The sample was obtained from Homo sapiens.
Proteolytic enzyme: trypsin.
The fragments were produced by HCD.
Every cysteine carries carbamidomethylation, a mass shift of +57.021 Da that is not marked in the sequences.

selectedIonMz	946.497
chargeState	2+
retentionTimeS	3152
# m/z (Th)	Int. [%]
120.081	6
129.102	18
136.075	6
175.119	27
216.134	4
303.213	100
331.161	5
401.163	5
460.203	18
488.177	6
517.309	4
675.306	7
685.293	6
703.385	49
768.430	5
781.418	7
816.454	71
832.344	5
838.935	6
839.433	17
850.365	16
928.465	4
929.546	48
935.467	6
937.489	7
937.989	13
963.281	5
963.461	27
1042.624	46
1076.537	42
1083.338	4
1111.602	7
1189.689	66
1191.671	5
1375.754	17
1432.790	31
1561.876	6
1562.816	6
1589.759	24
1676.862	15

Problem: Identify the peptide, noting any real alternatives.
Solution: SKDEGWFLILGEVDKR
Certainty: almost certain, 99%

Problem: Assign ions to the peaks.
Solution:
* 175.119 = y(1)
* 303.213 = y(2)
* 517.309 = y(4)
* 816.454 = y(7)
* 929.546 = y(8)
* 1042.624 = y(9)
* 1189.689 = y(10)
* 1432.790 = y(12)
* 781.418 = y(13)++
* 1676.862 = y(14)
* 838.935 = y(14)++
* 216.134 = b(2)
* 331.161 = b(3)
* 460.203 = b(4)
* 850.365 = b(7)
* 963.461 = b(8)
* 1076.537 = b(9)
* 685.293 = b(6)-H2O
* 937.489 = parent-H2O++
* 937.989 = parent-NH3++
* 401.163 = internal GEVD
* 488.177 = internal DEGW
* 120.081 = imm(F)

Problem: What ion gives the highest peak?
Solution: It is y(2) at m/z 303.213: the last 2 residues (KR), charge 1+.

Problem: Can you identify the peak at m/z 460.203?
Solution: m/z 460.203 is labelled b(4), which refers to the first 4 residues (SKDE), charge 1+.

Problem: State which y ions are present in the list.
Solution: y1, y2, y4, y7, y8, y9, y10, y12, y13 and y14.

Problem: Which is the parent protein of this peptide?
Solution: Activating signal cointegrator 1 complex subunit 3 (ASCC3, Q8N3C0), residues 2110 to 2125.